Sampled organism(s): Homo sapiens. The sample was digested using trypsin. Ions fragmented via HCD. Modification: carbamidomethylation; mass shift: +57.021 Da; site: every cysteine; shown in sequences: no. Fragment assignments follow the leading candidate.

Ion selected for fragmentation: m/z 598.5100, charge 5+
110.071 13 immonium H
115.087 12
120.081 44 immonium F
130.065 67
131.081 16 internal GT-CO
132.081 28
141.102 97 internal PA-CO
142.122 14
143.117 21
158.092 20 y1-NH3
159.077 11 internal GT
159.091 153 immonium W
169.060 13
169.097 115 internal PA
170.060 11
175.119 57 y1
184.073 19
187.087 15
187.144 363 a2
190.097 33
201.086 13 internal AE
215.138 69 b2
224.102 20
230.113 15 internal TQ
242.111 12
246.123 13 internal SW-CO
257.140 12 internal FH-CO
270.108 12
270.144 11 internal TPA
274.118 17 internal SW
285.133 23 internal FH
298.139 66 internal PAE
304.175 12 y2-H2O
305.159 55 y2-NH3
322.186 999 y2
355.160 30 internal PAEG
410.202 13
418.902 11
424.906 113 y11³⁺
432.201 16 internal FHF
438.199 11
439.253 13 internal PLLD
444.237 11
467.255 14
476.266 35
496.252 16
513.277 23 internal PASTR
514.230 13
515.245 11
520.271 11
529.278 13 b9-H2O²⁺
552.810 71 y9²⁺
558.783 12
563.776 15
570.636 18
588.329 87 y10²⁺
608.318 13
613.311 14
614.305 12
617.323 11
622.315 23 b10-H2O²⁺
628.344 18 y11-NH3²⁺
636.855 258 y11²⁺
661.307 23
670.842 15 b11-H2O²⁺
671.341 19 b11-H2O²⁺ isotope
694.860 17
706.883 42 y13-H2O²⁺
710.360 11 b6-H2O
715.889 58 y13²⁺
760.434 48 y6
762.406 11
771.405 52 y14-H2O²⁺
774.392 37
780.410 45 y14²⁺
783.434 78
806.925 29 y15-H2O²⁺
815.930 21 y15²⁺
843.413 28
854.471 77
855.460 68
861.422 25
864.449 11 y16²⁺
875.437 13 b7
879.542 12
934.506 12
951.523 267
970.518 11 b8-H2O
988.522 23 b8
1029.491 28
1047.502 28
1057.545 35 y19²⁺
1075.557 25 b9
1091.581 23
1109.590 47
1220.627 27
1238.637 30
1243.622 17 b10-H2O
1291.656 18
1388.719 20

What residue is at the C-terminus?
That is arginine (R).

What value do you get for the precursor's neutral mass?
2987.514 Da, obtained as 5 × (m/z − 1.00728).

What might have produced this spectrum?
1) TLTQFHFLSWPAEGTPASTRPLLDFR: near certain, 99%

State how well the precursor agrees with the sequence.
The deviation from the calculated m/z of 598.5132 is -5.3 ppm.

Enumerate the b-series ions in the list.
b2, b7, b8 and b9.